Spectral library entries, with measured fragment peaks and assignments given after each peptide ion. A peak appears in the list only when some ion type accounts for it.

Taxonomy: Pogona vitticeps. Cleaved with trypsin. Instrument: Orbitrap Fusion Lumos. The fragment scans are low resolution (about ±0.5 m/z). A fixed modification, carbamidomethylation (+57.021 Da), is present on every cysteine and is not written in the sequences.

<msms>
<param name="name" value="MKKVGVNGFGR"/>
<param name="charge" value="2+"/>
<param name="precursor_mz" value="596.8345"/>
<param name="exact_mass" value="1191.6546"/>
<m_z>1061.59 933.56 805.47 706.40 649.35 643.52 550.36 531.48 527.31 487.35 467.28 436.34 388.28 260.23</m_z>
<I>9 75 100 89 10 8 15 28 4 20 56 5 10 14</I>
<ion>"y10" "y9" "y8" "y7" "y6" "b6" "y5" "y10++" "b5-NH3" "b4" "y9++" "y4" "b3" "b2"</ion>
</msms>
Match confidence: confident

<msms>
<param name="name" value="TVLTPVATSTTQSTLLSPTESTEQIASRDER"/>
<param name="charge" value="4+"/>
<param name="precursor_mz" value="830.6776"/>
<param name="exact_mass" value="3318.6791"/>
<m_z>1402.68 1355.37 1319.89 1310.91 1225.86 1216.86 1200.71 1175.36 1124.78 1115.85 1060.85 1054.59 1051.72 1017.33 974.58 969.46 966.85 957.53 956.49 953.65 910.29 853.74 810.18 765.53 682.49 415.38 314.33 304.28 201.22 173.26</m_z>
<I>9 18 14 5 11 5 5 17 19 11 40 5 9 33 6 17 41 19 6 6 100 81 50 5 5 12 8 13 13 13</I>
<ion>"y12-H2O" "y25++" "y24++" "y24-H2O++" "y22++" "y22-H2O++" "b12" "y21++" "y20++" "y20-H2O++" "y19++" "b11-H2O" "y19-H2O++" "y18++" "y8" "y27+++" "y17++" "y8-NH3 or y17-H2O++" "y8-H2O" "b10-H2O" "y16++" "y15++" "y14++" "b8-H2O" "b7" "b4" "b3" "y2" "b2" "a2"</ion>
</msms>
Match confidence: confident

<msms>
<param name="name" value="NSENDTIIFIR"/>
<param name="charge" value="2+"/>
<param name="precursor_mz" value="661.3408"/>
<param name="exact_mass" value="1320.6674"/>
<m_z>1207.60 1120.62 1102.57 991.62 974.50 877.58 762.54 652.35 549.46 548.32 543.31 435.32 331.18 313.22 288.20 202.14 174.12</m_z>
<I>9 70 12 100 8 42 42 8 4 53 8 39 17 8 6 13 13</I>
<ion>"y10" "y9" "y9-H2O" "y8" "y8-NH3" "y7" "y6" "precursor-H2O++" "y4 13C" "y4" "b5-NH3" "y3" "b3" "b3-H2O" "y2" "b2" "a2"</ion>
</msms>
Match confidence: confident